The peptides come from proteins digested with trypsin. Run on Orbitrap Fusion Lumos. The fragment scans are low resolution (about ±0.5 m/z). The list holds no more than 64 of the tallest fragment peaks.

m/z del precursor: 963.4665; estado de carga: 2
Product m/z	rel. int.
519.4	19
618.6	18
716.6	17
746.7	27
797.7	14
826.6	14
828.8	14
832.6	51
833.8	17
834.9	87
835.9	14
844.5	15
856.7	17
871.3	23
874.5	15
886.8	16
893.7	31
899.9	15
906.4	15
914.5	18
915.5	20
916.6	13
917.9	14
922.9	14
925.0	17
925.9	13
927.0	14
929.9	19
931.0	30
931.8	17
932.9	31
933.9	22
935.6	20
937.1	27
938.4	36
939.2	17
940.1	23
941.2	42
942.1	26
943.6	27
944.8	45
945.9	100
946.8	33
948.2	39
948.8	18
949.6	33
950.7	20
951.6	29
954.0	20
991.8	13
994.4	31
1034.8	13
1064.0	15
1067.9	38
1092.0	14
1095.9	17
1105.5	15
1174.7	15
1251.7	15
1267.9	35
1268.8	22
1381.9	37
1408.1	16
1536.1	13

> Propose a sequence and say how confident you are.
GSISSLNGDTTFQVQDTR (0.99)

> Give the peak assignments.
ion	m/z
y4	519.4
y5	618.6
b8	716.6
y6	746.7
y7	893.7
b10	932.9
b10 isotope	933.9
y9	1095.9
y11	1267.9
y11 isotope	1268.8
y12	1381.9
b14	1408.1
b15	1536.1